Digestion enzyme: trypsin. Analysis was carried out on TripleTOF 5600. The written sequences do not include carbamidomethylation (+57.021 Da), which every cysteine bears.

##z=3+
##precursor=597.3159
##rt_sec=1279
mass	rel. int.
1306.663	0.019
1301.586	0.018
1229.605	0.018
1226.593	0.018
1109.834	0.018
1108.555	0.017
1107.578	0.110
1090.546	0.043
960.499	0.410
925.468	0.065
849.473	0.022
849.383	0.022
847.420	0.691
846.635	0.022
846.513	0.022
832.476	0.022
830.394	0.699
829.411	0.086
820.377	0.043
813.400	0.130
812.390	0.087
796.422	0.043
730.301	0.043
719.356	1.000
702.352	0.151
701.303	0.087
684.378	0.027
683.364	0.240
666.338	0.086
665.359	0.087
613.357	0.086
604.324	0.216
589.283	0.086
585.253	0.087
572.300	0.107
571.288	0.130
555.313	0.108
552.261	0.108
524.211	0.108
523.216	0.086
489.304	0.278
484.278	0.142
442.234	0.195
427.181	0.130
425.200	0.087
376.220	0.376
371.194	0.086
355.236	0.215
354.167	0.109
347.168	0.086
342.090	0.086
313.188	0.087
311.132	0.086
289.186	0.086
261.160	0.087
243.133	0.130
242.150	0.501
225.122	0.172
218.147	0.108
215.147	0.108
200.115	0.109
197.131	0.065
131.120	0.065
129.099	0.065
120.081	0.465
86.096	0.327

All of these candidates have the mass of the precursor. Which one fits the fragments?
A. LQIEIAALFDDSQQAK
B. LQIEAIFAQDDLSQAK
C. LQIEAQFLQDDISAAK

Answer: C

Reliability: 0.99
Peaks accounted for:
86.096 Imm-L/I
120.081 Imm-F
218.147 y2
225.122 b2-NH3
242.150 b2
243.133 int IE
261.160 int FL
289.186 y3
347.168 int AQF
355.236 b3
371.194 int QIE
376.220 y4
484.278 b4
489.304 y5
555.313 b5
604.324 y6
665.359 b6-H2O
666.338 b6-NH3
683.364 b6
719.356 y7
813.400 b7-NH3
829.411 y8-H2O
830.394 y8-NH3
847.420 y8
960.499 y9
1090.546 y10-NH3
1107.578 y10
1306.663 y12